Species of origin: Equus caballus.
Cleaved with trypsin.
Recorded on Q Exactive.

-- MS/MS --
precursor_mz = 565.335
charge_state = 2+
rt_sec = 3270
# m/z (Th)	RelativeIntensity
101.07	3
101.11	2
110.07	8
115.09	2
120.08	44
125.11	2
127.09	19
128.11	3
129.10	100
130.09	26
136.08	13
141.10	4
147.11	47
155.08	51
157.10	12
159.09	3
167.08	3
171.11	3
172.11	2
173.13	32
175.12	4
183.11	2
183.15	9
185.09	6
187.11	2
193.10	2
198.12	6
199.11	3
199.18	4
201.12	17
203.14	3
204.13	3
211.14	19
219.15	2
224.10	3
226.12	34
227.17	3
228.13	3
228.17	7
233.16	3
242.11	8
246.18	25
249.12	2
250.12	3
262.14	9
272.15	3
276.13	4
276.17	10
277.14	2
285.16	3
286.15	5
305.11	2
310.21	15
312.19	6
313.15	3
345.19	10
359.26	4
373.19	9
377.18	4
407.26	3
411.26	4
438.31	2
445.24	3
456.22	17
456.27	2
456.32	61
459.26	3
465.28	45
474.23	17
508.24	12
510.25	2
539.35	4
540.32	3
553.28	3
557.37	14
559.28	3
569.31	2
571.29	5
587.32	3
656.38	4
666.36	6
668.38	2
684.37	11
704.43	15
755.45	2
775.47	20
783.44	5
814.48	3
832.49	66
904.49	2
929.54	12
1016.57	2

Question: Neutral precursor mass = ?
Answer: 1128.655 Da, i.e. (m/z − 1.00728) × 2.

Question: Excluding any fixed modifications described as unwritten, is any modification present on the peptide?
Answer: Nope.

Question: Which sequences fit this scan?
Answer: {"ISPGAFTPLVK": "99%"}

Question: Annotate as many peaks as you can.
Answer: 101.11 = imm(K) | 120.08 = imm(F) | 127.09 = internal-PG-CO | 129.10 = y1-H2O | 130.09 = y1-NH3 | 147.11 = y1 | 155.08 = internal-PG | 157.10 = internal-SP-CO | 167.08 = internal-SP-H2O | 171.11 = internal-TP-CO | 173.13 = a2 | 183.11 = b2-H2O | 183.15 = internal-PL-CO | 185.09 = internal-SP | 199.11 = internal-TP | 201.12 = b2 | 211.14 = internal-PL | 224.10 = internal-SPG-H2O | 226.12 = internal-PGA | 228.17 = y2-H2O | 242.11 = internal-SPG | 246.18 = y2 | 249.12 = internal-FT | 276.13 = internal-GAF | 310.21 = internal-PLV | 312.19 = internal-TPL | 313.15 = internal-SPGA | 359.26 = y3 | 373.19 = internal-PGAF | 377.18 = internal-GAFT | 411.26 = internal-TPLV | 438.31 = y4-H2O | 456.27 = y9-H2O++ | 456.32 = y4 | 459.26 = internal-FTPL | 465.28 = y9++ | 474.23 = internal-PGAFT | 539.35 = y5-H2O | 557.37 = y5 | 571.29 = internal-PGAFTP | 704.43 = y6 | 775.47 = y7 | 814.48 = y8-H2O | 832.49 = y8 | 929.54 = y9 | 1016.57 = y10

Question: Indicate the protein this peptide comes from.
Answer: Decorin (DCN, O46542), residues 121 to 131.